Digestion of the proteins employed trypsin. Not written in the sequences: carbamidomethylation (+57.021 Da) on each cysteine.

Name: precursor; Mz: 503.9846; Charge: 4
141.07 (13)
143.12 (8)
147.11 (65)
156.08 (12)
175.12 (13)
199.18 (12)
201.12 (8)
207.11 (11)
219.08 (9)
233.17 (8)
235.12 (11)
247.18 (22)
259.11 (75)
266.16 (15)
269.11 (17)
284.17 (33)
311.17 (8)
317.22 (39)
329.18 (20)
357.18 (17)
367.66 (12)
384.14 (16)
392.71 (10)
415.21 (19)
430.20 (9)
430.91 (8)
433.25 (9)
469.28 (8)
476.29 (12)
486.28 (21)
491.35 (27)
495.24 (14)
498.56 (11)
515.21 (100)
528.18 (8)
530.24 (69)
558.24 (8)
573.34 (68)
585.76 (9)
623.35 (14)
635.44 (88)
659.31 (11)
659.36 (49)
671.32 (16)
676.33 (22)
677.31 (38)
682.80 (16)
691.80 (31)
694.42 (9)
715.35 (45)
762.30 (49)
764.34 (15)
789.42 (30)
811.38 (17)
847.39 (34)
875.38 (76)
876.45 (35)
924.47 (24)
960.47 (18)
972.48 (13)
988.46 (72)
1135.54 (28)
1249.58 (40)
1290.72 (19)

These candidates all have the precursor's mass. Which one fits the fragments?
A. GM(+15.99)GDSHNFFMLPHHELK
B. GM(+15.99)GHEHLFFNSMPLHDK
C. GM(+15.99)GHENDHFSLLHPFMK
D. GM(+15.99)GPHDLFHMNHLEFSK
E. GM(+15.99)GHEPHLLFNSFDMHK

E, GM(+15.99)GHEPHLLFNSFDMHK.

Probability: 0.99
Annotated peaks: {"141.07": "b2-64", "147.11": "y1", "266.16": "y2-18", "284.17": "y2", "384.14": "DMH internal", "415.21": "y3", "528.18": "b5", "530.24": "y4", "677.31": "y5", "762.30": "b7", "764.34": "y6", "811.38": "b8-64", "847.39": "a8", "875.38": "b8", "924.47": "b9-64", "960.47": "a9", "988.46": "b9", "1135.54": "b10", "1249.58": "b11"}